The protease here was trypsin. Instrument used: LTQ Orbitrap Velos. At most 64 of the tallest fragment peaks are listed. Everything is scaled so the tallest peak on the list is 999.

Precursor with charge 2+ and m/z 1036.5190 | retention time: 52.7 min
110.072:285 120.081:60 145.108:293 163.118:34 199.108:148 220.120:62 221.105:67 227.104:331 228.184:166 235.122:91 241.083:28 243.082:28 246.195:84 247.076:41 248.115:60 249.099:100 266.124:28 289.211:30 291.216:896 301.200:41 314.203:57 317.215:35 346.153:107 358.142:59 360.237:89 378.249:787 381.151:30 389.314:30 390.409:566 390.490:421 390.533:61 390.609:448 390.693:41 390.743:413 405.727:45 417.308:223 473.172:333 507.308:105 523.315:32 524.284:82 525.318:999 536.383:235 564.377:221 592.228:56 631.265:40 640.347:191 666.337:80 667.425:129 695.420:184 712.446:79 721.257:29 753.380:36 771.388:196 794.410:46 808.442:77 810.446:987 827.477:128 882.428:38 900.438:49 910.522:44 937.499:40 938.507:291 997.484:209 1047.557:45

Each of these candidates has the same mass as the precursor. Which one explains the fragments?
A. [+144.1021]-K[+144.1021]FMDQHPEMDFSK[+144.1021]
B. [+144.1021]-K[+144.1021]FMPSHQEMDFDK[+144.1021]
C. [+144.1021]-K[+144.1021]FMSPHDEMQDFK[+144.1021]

Answer: A
b and y ions matched in the spectrum: 12 for A, 4 for B and 4 for C.

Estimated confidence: near certain
Fragment annotation: 110.072 imm(H); 120.081 imm(F); 145.108 whole tag; 199.108 internal-PE-CO; 227.104 internal-PE; 235.122 internal-HP; 247.076 internal-MD; 266.124 internal-QH; 291.216 y1; 358.142 internal-PEM; 360.237 y2-H2O; 378.249 y2; 381.151 internal-DQH; 389.314 a1; 417.308 b1; 473.172 internal-PEMD; 507.308 y3-H2O; 525.318 y3; 536.383 a2; 564.377 b2; 640.347 y4; 667.425 a3; 695.420 b3; 753.380 y5-H2O; 771.388 y5; 810.446 b4; 900.438 y6; 910.522 a5; 938.507 b5; 997.484 y7